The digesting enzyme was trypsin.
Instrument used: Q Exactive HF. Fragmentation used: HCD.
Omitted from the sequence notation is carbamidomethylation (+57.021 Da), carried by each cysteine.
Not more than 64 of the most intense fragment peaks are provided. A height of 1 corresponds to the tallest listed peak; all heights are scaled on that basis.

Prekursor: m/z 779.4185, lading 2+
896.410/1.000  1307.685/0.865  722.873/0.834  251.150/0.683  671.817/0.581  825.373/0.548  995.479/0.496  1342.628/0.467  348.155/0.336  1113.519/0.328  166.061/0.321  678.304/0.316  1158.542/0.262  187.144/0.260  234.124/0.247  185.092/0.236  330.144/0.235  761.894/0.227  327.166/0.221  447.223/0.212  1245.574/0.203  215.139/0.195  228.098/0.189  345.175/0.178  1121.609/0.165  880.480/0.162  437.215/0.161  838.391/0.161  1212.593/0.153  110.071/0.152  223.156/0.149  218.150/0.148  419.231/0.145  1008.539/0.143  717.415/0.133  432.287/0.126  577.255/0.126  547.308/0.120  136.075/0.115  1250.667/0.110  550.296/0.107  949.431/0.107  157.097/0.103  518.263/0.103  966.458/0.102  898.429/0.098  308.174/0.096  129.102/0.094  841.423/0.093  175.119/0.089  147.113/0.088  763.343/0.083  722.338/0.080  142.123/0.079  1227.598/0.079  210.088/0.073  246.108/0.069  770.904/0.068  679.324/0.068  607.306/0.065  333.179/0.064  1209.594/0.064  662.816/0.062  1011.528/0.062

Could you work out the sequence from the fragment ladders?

The precursor at m/z 779.4185 with charge 2+ has a neutral mass of 1556.822 Da.

y series (read from the C-terminus; start 19.018, water plus a proton):
y1 147.113: +128.095 = K
y2 218.150: +71.037 = A
y4 432.287: +214.137 = a gap that may be L/I + T (this step gives no order)
y5 547.308: +115.021 = D
y7 717.415: +170.107 = a gap that may be A + V, or G + L/I (this step gives no order)
y8 880.480: +163.065 = Y
y9 1008.539: +128.059 = Q
y10 1121.609: +113.070 = L/I
y11 1250.667: +129.058 = E
y12 1307.685: +57.018 = G
The last y ion falls 250.14 short of MH+, which corresponds to a gap that may be H + L/I (this step gives no order)

With a proton (1.007) as the starting point, the b ladder from the N-terminus reads:
b2 251.150: +250.143 = a gap that may be H + L/I (this step gives no order)
b3 308.174: +57.024 = G
b4 437.215: +129.041 = E
b5 550.296: +113.081 = L/I
b7 841.423: +291.127 = a gap that may be Q + Y (this step gives no order)
b9 1011.528: +170.105 = a gap that may be A + V, or G + L/I (this step gives no order)
b11 1227.598: +216.070 = a gap that may be D + T, or E + S (this step gives no order)
What is left from the last b ion to MH+ less water: 312.22 = perhaps R + R

Joining the ladders at b 1227.598 and y 432.287: 101.05 = T
Joining the ladders at b 1227.598 and y 218.150: 113.09 = L/I

So far the sequence reads <gap 250.143>GELQY<gap 170.105>DTLAK, with masses in place of the unread parts. Read L as L or I.

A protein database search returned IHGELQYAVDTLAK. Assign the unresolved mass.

250.143 Da is IH, whose residues add up to 250.143.
170.105 Da is AV, whose residues add up to 170.106.
Its calculated mass is 1556.820 Da, and the precursor gives 1556.822.

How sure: 99%
Peak assignments:
110.071 → imm H
129.102 → y1-H2O
136.075 → imm Y
147.113 → y1
218.150 → y2
223.156 → a2
251.150 → b2
308.174 → b3
432.287 → y4
437.215 → b4
547.308 → y5
550.296 → b5
717.415 → y7
722.873 → y13++
770.904 → prec-NH3++
841.423 → b7
880.480 → y8
1008.539 → y9
1011.528 → b9
1121.609 → y10
1209.594 → b11-H2O
1227.598 → b11
1250.667 → y11
1307.685 → y12
Apparently also in the isolation window: ITPSYVAFTSEGER (2+), giving y1 175.119, b2 215.139, y5 577.255, y6 678.304, y7 825.373, y8 896.410, y9 995.479, y10 1158.542, y11 1245.574, y12 1342.628